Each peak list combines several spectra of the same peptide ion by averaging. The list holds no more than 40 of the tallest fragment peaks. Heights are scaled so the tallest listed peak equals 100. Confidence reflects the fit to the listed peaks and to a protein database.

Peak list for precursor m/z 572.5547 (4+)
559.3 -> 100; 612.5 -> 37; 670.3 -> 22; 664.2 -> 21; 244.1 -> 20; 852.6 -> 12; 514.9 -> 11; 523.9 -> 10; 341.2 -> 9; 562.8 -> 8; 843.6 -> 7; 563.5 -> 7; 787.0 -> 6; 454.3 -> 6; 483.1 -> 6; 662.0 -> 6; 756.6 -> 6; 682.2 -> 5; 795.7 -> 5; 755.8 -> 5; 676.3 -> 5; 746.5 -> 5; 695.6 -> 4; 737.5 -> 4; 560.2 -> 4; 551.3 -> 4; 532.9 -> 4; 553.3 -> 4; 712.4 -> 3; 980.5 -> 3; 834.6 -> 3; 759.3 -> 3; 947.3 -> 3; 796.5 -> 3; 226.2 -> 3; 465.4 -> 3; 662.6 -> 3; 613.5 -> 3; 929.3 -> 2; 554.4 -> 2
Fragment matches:
m/z 244.1: y2
m/z 562.8: y10++
m/z 612.5: y11++
m/z 662.0: y12++
m/z 712.4: y13++
m/z 664.2: b5
m/z 532.9: b9++
m/z 746.5: b13++
m/z 852.6: b15++
m/z 226.2: y2-H2O
m/z 341.2: y3-H2O
m/z 759.3: b6-H2O
m/z 523.9: b9-H2O++
Sequence: ESYHFLSTVVDNVVLPKDPK, probability 0.99
Taxon: Rattus norvegicus

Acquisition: The biological source of the sample is Rattus norvegicus. Spectra were acquired by CID fragmentation. Low-resolution MS/MS; allow 0.5 m/z on fragment masses.